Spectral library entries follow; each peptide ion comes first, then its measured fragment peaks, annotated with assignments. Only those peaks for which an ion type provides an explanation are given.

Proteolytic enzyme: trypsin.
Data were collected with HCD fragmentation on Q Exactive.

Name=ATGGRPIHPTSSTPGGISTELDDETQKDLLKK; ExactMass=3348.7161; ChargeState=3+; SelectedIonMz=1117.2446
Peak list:
275.207 , 2675 (y2); 395.718 , 940 (b8++);
443.235 , 1925 (b5); 501.375 , 2026 (y4);
572.795 , 1407 (b12-H2O++); 616.401 , 1445 (y5);
623.319 , 3239 (b13-H2O++); 625.376 , 1069 (a7);
632.324 , 1702 (b13++); 653.371 , 1793 (b7);
737.871 , 3273 (b16++); 762.435 , 1435 (a8);
790.430 , 10000 (b8); 794.414 , 2210 (b17++);
794.916 , 2746 (b17++ iso1); 837.930 , 1266 (b18++);
838.432 , 1559 (y14++); 944.470 , 1048 (b20-NH3++);
952.974 , 1618 (b20++); 973.602 , 1026 (y8);
1044.045 , 3358 (y19++); 1067.029 , 1107 (b22++);
1102.650 , 1349 (y9); 1111.241 , 1150 (parent-H2O+++);
1111.574 , 2947 (parent-NH3+++); 1217.673 , 1895 (y10);
1235.649 , 1671 (a13); 1245.631 , 2089 (b13-H2O);
1263.644 , 3747 (b13); 1280.654 , 981 (y24++);
1281.152 , 1895 (y24++ iso1); 1332.698 , 2147 (y11);
1445.780 , 1867 (y12); 1574.827 , 1092 (y13);
1675.872 , 1334 (y14); 1762.904 , 2448 (y15);
2087.084 , 1997 (y19)
END
Confidence: 99%

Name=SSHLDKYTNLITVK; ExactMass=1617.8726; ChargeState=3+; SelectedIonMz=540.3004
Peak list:
129.102 , 9422 (y1-H2O); 130.086 , 6927 (y1-NH3);
136.076 , 8319 (imm Y); 147.076 , 1861 (a2);
147.113 , 10000 (y1); 175.071 , 1453 (b2);
246.181 , 3038 (y2); 294.119 , 1525 (b3-H2O);
312.130 , 4902 (b3); 347.228 , 3847 (y3);
425.214 , 1476 (b4); 460.313 , 3507 (y4);
482.277 , 3467 (y12+++); 482.611 , 3702 (y12+++ iso1);
573.397 , 2226 (y5); 687.440 , 2567 (y6);
788.487 , 3193 (y7)
END
Confidence: 99%

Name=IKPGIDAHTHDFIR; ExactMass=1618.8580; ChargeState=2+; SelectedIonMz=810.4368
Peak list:
155.081 , 1021 (int. PG); 175.119 , 1295 (y1);
242.186 , 377 (b2); 268.165 , 421 (int. PGI);
383.192 , 1444 (int. PGID); 396.260 , 269 (b4);
435.271 , 1948 (y3); 454.230 , 511 (y7-H2O++);
498.753 , 331 (y8++); 550.299 , 422 (y4);
556.268 , 459 (y9++); 591.288 , 626 (int. PGIDAH);
612.809 , 357 (y10++); 632.316 , 220 (y11-H2O++);
641.320 , 699 (y11++); 680.841 , 1680 (y12-H2O++);
687.357 , 848 (y5); 689.846 , 10000 (y12++);
753.894 , 932 (y13++); 788.404 , 1487 (y6);
925.463 , 1451 (y7); 996.501 , 1483 (y8);
1111.528 , 1210 (y9); 1185.602 , 175 (b11);
1224.608 , 209 (y10); 1281.632 , 541 (y11);
1361.670 , 218 (y12-NH3); 1378.686 , 2683 (y12)
END
Confidence: 99%

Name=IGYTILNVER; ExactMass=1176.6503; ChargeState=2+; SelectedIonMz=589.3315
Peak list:
86.097 , 8960 (imm L/I); 136.075 , 10000 (imm Y);
143.118 , 668 (a2); 171.112 , 1445 (b2);
175.119 , 1982 (y1); 187.144 , 684 (int. TI-CO);
193.097 , 453 (int. GY-CO); 197.128 , 318 (int. TI-H2O);
215.139 , 585 (int. TI); 221.092 , 300 (int. GY);
228.134 , 392 (int. LN); 237.123 , 953 (int. YT-CO);
247.107 , 493 (int. YT-H2O); 265.118 , 782 (int. YT);
304.129 , 905 (int. GYT-H2O); 304.160 , 420 (y2);
322.139 , 750 (int. GYT); 334.175 , 408 (b3);
403.229 , 422 (y3); 417.212 , 1071 (b4-H2O);
435.223 , 427 (b4); 517.272 , 1710 (y4);
630.356 , 4292 (y5); 743.439 , 2695 (y6);
844.487 , 3376 (y7); 1007.551 , 847 (y8);
1046.564 , 321 (y9-H2O); 1064.572 , 2734 (y9)
END
Confidence: 99%

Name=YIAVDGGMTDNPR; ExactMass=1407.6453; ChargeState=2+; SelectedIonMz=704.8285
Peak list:
136.075 , 7446 (imm Y); 143.118 , 1846 (int. AV-CO);
171.112 , 677 (int. AV); 175.119 , 1703 (y1);
249.159 , 10000 (a2); 255.144 , 729 (y2-NH3);
272.171 , 1123 (y2); 277.154 , 5679 (b2);
348.191 , 3066 (b3); 386.214 , 2271 (y3);
602.288 , 756 (y5); 847.371 , 3457 (y8);
962.397 , 4517 (y9); 1061.465 , 1802 (y10);
1132.503 , 3652 (y11)
END
Confidence: 99%

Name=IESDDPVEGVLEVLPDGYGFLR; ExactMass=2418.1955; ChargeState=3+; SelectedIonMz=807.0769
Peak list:
169.134 , 554 (int. PV-CO); 175.119 , 1310 (y1);
197.128 , 746 (int. PV); 201.123 , 1824 (int. VE-CO);
213.087 , 747 (int. DP); 215.139 , 1812 (a2);
229.118 , 698 (int. VE); 243.134 , 3301 (b2);
270.108 , 546 (int. PDG); 326.171 , 725 (int. PVE);
330.166 , 542 (b3); 342.202 , 754 (int. VLE);
383.192 , 584 (int. PVEG); 462.732 , 1632 (y8++);
492.291 , 624 (y4); 712.377 , 4165 (y6);
827.404 , 1052 (y7); 885.377 , 534 (b8);
924.458 , 10000 (y8); 942.407 , 1327 (b9);
1037.541 , 1964 (y9); 1041.473 , 2106 (b10);
1136.618 , 770 (y10); 1154.564 , 690 (b11);
1265.656 , 748 (y11); 1283.596 , 855 (b12)
END
Confidence: 99%